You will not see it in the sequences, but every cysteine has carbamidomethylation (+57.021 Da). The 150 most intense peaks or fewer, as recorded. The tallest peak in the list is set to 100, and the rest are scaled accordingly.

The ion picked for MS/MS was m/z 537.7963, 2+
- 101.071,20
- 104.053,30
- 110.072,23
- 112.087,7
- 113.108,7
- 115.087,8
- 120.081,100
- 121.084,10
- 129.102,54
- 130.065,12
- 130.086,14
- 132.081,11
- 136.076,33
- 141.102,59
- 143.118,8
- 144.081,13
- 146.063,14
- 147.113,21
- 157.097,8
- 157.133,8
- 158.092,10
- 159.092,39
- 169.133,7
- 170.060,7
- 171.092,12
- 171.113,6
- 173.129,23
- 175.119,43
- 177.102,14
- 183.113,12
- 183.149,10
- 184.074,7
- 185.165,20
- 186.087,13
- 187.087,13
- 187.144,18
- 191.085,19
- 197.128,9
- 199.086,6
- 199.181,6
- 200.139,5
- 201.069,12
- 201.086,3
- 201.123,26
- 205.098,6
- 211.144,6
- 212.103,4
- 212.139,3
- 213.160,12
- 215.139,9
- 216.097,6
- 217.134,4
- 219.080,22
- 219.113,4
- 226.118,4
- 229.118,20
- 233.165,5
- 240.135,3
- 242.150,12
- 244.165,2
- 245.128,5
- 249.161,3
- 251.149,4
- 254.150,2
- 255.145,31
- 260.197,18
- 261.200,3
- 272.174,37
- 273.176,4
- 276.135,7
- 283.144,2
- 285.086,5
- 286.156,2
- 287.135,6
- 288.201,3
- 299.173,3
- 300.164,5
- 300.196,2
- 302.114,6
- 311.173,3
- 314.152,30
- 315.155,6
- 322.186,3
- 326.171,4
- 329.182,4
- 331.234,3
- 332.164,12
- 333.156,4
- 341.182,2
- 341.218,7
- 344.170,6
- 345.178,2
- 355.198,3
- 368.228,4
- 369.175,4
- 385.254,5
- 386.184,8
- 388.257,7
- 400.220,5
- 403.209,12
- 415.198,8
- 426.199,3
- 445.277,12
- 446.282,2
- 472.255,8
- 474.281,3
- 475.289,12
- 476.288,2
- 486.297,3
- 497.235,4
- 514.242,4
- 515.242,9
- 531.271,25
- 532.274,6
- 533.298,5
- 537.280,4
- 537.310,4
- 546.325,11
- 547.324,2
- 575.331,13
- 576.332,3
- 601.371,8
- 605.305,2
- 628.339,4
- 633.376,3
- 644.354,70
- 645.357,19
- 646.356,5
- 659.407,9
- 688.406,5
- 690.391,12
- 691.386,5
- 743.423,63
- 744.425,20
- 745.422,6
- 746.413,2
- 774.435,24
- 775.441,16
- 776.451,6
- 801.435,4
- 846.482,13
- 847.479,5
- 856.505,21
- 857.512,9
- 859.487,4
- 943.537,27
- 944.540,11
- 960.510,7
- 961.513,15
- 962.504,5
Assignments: 175.119 y1, 272.174 y2, 403.209 y3, 531.271 y4, 644.354 y5, 743.423 y6, 856.505 y7, 943.537 y8, 219.080 b2, 332.164 b3, 158.092 y1-NH3, 255.145 y2-NH3, 386.184 y3-NH3, 514.242 y4-NH3, 201.069 b2-H2O, 314.152 b3-H2O, 191.085 a2, 341.218 internal VLQ, 472.255 internal VLQM, 101.071 Imm-Q, 104.053 Imm-M, 112.087 Imm-R-NH3, 273.176 y2 M+1, 315.155 b3-H2O M+1, 532.274 y4 M+1, 645.357 y5 M+1, 646.356 y5 M+2, 744.425 y6 M+1, 745.422 y6 M+2, 857.512 y7 M+1, 944.540 y8 M+1
Potential peptides:
1. MSIVLQMPR 0.99
Modified residues: none | Monoisotopic mass: 1073.5726 Da | Matched intensity: 35% | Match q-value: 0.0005 | Protein's organism: Neurospora crassa | Order not fixed by the main ion series: none

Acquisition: Sample organism: Neurospora crassa. Sample details: strain: FGSC 2489; genotype: wild type; medium: Vogel's salts, pre-grown on 2% sucrose; treatment: glucomannodextrins; dose: 2 mM; time: 2 minute. Digestion enzyme: trypsin. What were the spectra measured on? Q Exactive.